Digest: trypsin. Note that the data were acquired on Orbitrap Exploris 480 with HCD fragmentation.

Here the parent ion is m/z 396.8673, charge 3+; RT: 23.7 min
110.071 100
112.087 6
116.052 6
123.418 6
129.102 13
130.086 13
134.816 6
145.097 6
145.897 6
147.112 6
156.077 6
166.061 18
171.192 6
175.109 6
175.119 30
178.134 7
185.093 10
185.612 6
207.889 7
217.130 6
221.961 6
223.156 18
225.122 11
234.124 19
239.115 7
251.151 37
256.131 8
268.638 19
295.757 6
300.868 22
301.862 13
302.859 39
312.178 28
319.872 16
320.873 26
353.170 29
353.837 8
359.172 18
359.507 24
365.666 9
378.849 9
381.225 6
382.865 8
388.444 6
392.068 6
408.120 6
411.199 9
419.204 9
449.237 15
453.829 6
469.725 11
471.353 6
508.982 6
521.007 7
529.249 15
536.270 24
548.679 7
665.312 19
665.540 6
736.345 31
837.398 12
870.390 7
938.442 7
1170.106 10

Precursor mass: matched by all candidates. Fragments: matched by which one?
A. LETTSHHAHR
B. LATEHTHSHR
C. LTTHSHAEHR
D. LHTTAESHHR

(D)
Matching b and y ions: 2 for A, 4 for B, 3 for C and 13 for D.

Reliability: near certain, 99%
Ion assignments:
mz,ion
110.071,H immonium
112.087,R-NH3 immonium
175.119,y1
223.156,a2
225.122,y3++
239.115,internal HT
251.151,b2
268.638,y4++
312.178,y2
359.172,y9+++
411.199,internal HTTA
419.204,y7++
449.237,y3
469.725,y8++
529.249,y9-H2O++
536.270,y4
665.312,y5
736.345,y6
837.398,y7
938.442,y8